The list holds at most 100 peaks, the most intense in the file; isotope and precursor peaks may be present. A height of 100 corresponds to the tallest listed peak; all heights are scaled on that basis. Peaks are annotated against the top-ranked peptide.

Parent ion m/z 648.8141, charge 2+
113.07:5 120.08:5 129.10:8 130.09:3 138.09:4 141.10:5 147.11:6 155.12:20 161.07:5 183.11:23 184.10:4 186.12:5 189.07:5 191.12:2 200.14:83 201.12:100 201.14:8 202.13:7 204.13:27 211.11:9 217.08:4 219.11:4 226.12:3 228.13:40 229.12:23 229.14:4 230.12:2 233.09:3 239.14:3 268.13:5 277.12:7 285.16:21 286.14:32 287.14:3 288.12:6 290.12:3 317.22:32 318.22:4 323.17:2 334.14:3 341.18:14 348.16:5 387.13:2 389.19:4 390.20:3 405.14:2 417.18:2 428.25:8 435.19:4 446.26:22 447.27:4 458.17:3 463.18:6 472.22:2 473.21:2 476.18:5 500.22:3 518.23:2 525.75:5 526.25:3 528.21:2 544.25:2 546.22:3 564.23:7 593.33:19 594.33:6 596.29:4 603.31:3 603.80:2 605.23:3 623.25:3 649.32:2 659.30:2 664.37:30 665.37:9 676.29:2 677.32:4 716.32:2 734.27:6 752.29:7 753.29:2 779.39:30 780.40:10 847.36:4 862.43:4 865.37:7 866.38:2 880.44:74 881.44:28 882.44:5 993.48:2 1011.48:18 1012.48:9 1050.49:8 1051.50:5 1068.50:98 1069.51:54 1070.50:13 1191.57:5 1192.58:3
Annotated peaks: 147.11: y1 +K; 204.13: y2 +G; 317.22: y3 +L; 446.26: y4 +E; 593.33: y5 +F; 664.37: y6 +A; 779.39: y7 +D; 390.20: y7(2+); 880.44: y8 +T; 1011.48: y9 +M; 1068.50: y10 +G; 229.12: b2 +N[Deamidated]L; 286.14: b3 +G; 417.18: b4 +M; 518.23: b5 +T; 129.10: y1-H2O; 130.09: y1-NH3; 186.12: y2-H2O; 428.25: y4-H2O; 862.43: y8-H2O; 993.48: y9-H2O; 1050.49: y10-H2O; 525.75: y10-H2O(2+); 211.11: b2-H2O; 268.13: b3-H2O; 500.22: b5-H2O; 201.12: a2; 389.19: a4; 161.07: int GM-CO; 189.07: int GM; 191.12: int AF-CO; 217.08: int TD; 219.11: int AF; 233.09: int MT; 277.12: int FE; 288.12: int TDA; 290.12: int GMT; 334.14: int DAF; 348.16: int AFE; 405.14: int GMTD; 435.19: int TDAF; 463.18: int DAFE; 120.08: F immonium; 202.13: a2 isotope; 230.12: b2 isotope; 287.14: b3 isotope; 318.22: y3 isotope; 447.27: y4 isotope; 526.25: y10-H2O(2+) isotope; 594.33: y5 isotope; 665.37: y6 isotope; 780.40: y7 isotope; 881.44: y8 isotope; 882.44: y8 2nd isotope; 1012.48: y9 isotope; 1051.50: y10-H2O isotope; 1069.51: y10 isotope; 1070.50: y10 2nd isotope
Match: N[Deamidated]LGMTDAFELGK
Reliability: 98%
Mods: deamidation on N1
Monoisotopic mass: 1295.6068 Da
Mass error: +5.3 ppm
Protein: Serpin B6 (SERPINB6, P35237)
Protein positions: 288-299
Protein's organism: Homo sapiens

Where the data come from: Organism of origin: Homo sapiens. Digestion was done with trypsin. Precursors were fragmented using HCD.